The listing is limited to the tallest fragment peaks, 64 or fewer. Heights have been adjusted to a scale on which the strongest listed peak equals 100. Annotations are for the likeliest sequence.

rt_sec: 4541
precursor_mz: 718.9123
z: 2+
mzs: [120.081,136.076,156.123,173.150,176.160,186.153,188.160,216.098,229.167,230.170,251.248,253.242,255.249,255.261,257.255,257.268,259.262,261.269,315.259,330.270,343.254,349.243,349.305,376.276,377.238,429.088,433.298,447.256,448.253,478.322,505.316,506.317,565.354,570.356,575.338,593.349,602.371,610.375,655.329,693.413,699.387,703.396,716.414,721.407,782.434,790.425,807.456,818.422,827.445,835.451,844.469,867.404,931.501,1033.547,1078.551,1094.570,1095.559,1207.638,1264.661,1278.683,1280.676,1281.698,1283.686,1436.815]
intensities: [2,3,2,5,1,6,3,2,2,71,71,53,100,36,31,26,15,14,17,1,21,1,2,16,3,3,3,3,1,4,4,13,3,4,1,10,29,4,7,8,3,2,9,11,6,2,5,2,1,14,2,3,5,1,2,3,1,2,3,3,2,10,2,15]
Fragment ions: 230.170 -> whole tag | 602.371 -> y3 | 343.254 -> b1 | 315.259 -> a1 | 376.276 -> y1 | 1436.815 -> p | 835.451 -> b5 | 506.317 -> b2 | 721.407 -> b4 | 593.349 -> b3 | 716.414 -> y4 | 693.413 -> a4 | 931.501 -> y6 | 807.456 -> a5 | 478.322 -> a2 | 505.316 -> y2 | 565.354 -> a3 | 1094.570 -> y7 | 136.076 -> immonium Y | 699.387 -> y4-NH3 | 703.396 -> b4-H2O | 844.469 -> y5 | 818.422 -> b5-NH3 | 575.338 -> b3-H2O | 827.445 -> y5-NH3
Proposed sequence: (tmt)-LYSQNPEK(tmt)
Confidence: 0.99
Alternatives: none found
Modifications: a TMT 6/10/11-plex tag on the N-terminus and a TMT 6/10/11-plex tag on K8; Formula: C59[13C]8H107N13[15N]2O19; Calculated mass: 1435.8077 Da; Precursor error: +1.7 ppm; Backbone bonds with an ion: 7 of 7; From protein: Dehydrogenase/reductase SDR family member 11 (A0A3Q2EE03); Measured neutral mass: 1435.810 Da; Order not fixed by the main ion series: none

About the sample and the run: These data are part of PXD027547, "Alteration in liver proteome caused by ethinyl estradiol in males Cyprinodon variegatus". Taxonomy: Cyprinodon variegatus. Conditions of this sample: run type: fraction series; material: liver; sex: male; TMT mix: 5 ethinyl estradiol 100 ng/L pools and 5 solvent control (DMSO) pools; time: 7 days exposure. Digestion enzyme: trypsin. Acquisition was done on LTQ Orbitrap Elite.